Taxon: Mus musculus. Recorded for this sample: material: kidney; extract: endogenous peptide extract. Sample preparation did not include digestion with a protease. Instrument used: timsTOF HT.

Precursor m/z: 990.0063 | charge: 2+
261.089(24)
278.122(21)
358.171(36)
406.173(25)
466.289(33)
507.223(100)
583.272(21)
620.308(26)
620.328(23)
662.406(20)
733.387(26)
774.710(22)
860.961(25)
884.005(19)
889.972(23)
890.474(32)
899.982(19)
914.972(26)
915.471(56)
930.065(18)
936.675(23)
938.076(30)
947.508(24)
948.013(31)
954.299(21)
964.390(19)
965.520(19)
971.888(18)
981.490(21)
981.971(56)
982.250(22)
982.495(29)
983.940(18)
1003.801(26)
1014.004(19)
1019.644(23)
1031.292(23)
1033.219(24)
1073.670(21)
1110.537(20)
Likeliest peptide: ISQKGGDFLEGNIITGAQM
Confidence in the match: 0.90
Modifications: none
Chemical formula: C85H139N23O29S
Theoretical neutral mass: 1977.9830 Da
Explained intensity: 31%
Cleavages seen: 6 of 18
Observed mass: 1977.998 Da
Order not shown by the fragments: I1-N12, G16-A17
Ions assigned: 278.12 = y2, 406.17 = y4, 507.22 = y5, 620.31 = y6, 733.39 = y7, 915.47 = b18^2+, 261.09 = y2-NH3, 981.49 = p-NH3^2+, 358.17 = int. KGGD